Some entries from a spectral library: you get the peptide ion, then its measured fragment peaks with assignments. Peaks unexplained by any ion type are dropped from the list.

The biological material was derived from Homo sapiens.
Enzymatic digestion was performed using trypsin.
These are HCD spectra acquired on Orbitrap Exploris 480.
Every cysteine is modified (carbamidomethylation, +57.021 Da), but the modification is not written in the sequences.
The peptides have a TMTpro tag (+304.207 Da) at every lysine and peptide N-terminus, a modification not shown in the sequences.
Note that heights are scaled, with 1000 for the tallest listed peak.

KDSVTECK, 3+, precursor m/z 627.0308
1. 305.214[772] = tag ion
2. 426.775[940] = b2²⁺
3. 451.320[695] = y1
4. 470.291[440] = b3²⁺
5. 611.351[1000] = y2
6. 740.393[518] = y3
7. 841.440[935] = y4
8. 852.543[327] = b2
9. 1027.541[659] = y6
10. 1142.566[292] = y7
Confidence: 0.99

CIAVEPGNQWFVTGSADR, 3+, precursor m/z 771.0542
1. 120.081[152] = imm. F
2. 155.081[143] = PG internal
3. 159.091[459] = imm. W
4. 175.119[492] = y1
5. 269.124[249] = PGN internal
6. 305.214[118] = tag ion
7. 397.182[257] = PGNQ internal
8. 465.244[484] = b1
9. 505.236[227] = y5
10. 550.334[119] = a2
11. 578.328[502] = b2
12. 606.283[459] = y6
13. 621.371[81] = a3
14. 649.365[1000] = b3
15. 705.352[423] = y7
16. 720.439[102] = a4
17. 748.433[582] = b4
18. 852.420[634] = y8
19. 877.476[711] = b5
20. 1038.499[345] = y9
21. 1434.674[139] = y13
Confidence: 0.99